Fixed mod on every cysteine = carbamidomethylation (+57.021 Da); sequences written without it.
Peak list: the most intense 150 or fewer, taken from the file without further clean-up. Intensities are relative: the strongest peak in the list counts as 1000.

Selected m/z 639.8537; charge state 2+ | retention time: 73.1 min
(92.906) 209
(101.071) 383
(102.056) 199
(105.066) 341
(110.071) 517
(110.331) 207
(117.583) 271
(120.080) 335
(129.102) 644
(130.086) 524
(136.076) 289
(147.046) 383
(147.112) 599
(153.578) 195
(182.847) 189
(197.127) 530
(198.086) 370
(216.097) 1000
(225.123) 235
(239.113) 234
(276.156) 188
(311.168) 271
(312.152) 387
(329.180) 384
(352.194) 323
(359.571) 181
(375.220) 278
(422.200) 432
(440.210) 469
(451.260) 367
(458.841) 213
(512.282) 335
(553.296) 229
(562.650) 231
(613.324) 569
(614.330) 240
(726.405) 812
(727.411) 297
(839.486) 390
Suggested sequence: (pyro)-QLSQILTHVEK
Probability correct: 99%
Elemental formula: C57H95N15O18; Calculated monoisotopic mass: 1277.6980 Da; Mass error: -4.0 ppm; Explained intensity: 79%; Protein: Aspartyl/glutamyl-tRNA(Asn/Gln) amidotransferase subunit C (gatC, A0A0K2GFV1); Protein's organism: Nitrospira moscoviensis; Order not shown by the fragments: Q1-L2
Peak annotations:
ion	m/z
imm. Q	101.071
imm. E	102.056
imm. H	110.071
y1-H2O	129.102
y1-NH3	130.086
y1	147.112
a2	197.127
internal-SQ-H2O	198.086
internal-SQ	216.097
b2	225.123
internal-TH	239.113
y2	276.156
internal-LSQ-H2O	311.168
b3	312.152
internal-LSQ	329.180
internal-LTH	352.194
y3	375.220
b4-H2O	422.200
b4	440.210
internal-LTHV	451.260
y4	512.282
b5	553.296
y5	613.324
y5 isotope	614.330
y6	726.405
y6 isotope	727.411
y7	839.486

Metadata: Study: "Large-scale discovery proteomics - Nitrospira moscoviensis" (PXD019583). Species sampled: Nitrospira moscoviensis. Soluble proteins: bead/sonication lysis, TCA precipitation, urea, DTT/IAM, trypsin, high pH RP fractionation (8 fractions). Membranes: French press, ultracentrifugation, DDM solubilisation, LysC/trypsin/chymotrypsin digests, Oasis HLB. Nano-LC DDA on Q Exactive Plus, duplicate injections. Sample details: run type: fraction series; strain: M-1; genome: NZ_CP011801.1; material: cells; medium: NOB mineral salts medium with nitrite; setting: membrane bioreactor, steady state; extract: soluble protein fraction, high pH reversed-phase fractionated; fraction: high pH fraction 5. The proteins had been digested by trypsin.